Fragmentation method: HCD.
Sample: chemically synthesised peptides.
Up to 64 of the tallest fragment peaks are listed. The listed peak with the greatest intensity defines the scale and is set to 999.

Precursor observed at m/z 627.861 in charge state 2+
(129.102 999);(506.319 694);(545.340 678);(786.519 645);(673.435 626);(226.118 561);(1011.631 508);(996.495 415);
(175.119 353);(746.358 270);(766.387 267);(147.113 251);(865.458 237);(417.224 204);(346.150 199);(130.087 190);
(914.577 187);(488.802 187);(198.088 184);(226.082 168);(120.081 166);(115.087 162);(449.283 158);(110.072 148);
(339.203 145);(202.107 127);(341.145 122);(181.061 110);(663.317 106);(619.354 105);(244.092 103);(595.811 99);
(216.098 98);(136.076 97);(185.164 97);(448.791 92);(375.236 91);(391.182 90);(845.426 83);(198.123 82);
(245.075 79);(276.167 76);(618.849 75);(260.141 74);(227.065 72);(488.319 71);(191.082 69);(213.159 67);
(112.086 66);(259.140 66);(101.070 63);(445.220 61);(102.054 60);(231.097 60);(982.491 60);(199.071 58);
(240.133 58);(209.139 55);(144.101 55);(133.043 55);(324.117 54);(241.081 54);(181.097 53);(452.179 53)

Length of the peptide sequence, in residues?
It has 11 residues.

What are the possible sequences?
QDPQLKGIVTR
Confidence: very strong

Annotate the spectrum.
506.32: y9^2
545.34: y5
786.52: y7
673.44: y6
226.12: PQ internal
1011.63: y9
175.12: y1
914.58: y8
226.08: b2-H2O
449.28: y8-NH3^2
339.20: PQL internal
341.15: b3
619.35: p-NH3^2
244.09: b2
216.10: a2
185.16: IV-CO internal
448.79: y8-H2O^2
375.24: y3
198.12: PQ-CO internal
276.17: y2
227.07: b2-NH3
488.32: y4
213.16: IV internal
112.09: immonium R-NH3
259.14: y2-NH3
101.07: a1
324.12: b3-NH3
452.18: b4-NH3